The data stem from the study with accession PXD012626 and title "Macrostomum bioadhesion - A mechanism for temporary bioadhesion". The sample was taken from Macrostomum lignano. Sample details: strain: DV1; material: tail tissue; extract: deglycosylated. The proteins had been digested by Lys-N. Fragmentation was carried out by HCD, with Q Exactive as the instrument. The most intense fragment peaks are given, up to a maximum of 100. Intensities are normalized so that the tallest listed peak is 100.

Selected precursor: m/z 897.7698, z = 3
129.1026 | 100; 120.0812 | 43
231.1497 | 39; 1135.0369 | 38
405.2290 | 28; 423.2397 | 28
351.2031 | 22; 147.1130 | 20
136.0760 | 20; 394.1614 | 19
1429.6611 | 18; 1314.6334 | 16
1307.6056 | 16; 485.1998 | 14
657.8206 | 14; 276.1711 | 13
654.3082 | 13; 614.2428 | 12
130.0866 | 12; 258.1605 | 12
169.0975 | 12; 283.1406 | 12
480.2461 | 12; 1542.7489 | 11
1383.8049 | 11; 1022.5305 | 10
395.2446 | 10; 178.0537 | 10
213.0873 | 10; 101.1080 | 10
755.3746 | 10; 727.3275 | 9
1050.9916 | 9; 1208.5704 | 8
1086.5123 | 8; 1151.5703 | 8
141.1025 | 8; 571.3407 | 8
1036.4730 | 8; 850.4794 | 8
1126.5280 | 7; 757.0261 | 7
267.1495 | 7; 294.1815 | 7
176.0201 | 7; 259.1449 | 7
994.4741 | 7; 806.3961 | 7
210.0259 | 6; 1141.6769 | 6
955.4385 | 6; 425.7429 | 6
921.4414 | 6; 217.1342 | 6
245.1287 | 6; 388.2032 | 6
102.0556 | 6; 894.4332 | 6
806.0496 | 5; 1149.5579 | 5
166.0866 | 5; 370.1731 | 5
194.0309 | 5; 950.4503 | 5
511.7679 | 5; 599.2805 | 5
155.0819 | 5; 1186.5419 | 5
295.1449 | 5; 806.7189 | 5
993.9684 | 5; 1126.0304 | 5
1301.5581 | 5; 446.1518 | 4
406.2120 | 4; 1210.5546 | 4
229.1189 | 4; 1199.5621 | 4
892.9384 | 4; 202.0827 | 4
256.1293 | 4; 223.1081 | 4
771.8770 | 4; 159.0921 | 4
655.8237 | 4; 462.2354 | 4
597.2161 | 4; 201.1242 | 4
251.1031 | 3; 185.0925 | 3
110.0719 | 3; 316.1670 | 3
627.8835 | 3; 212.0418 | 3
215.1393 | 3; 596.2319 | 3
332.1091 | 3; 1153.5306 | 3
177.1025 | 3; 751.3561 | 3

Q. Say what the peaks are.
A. 147.1130 is y(1) +K; 294.1815 is y(2) +F; 351.2031 is y(3) +G; 480.2461 is y(4) +E; 850.4794 is y(7) +RTL; 425.7429 is y(7)²⁺; 1022.5305 is y(9) +GD; 511.7679 is y(9)²⁺; 1151.5703 is y(10) +E; 1314.6334 is y(11) +Y; 657.8206 is y(11)²⁺; 1429.6611 is y(12) +D; 1542.7489 is y(13) +I; 771.8770 is y(13)²⁺; 892.9384 is y(15)²⁺ +EI; 950.4503 is y(16)²⁺ +D; 993.9684 is y(17)²⁺ +S; 1050.9916 is y(18)²⁺ +N; 1086.5123 is y(19)²⁺ +A; 1135.0369 is y(20)²⁺ +P; 757.0261 is y(20)³⁺; 1208.5704 is y(21)²⁺ +F; 806.0496 is y(21)³⁺; 276.1711 is b(2) +KF; 423.2397 is b(3) +F; 1036.4730 is b(9); 1149.5579 is b(10) +I; 1199.5621 is b(21)²⁺; 129.1026 is y(1)-H2O; 130.0866 is y(1)-NH3; 462.2354 is y(4)-H2O; 1126.0304 is y(20)-H2O²⁺; 1126.5280 is y(20)-NH3²⁺; 258.1605 is b(2)-H2O; 259.1449 is b(2)-NH3; 405.2290 is b(3)-H2O; 406.2120 is b(3)-NH3; 101.1080 is a(1); 395.2446 is a(3); 141.1025 is internal PA-CO; 169.0975 is internal PA; 201.1242 is internal ID-CO; 202.0827 is internal NS; 215.1393 is internal TL; 217.1342 is internal FP-CO; 229.1189 is internal ID; 245.1287 is internal FP; 267.1495 is internal FF-CO; 283.1406 is internal PAN; 295.1449 is internal FF; 316.1670 is internal FPA; 332.1091 is internal SDE; 370.1731 is internal PANS; 446.1518 is internal NSDE; 485.1998 is internal PANSD; 614.2428 is internal PANSDE; 102.0556 is imm. E; 120.0812 is imm. F; 136.0760 is imm. Y; 994.4741 is y(17)²⁺ iso1

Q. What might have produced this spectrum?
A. KFFPANSDEIIDYEGDRTLEGFK
Confidence in the match: 99%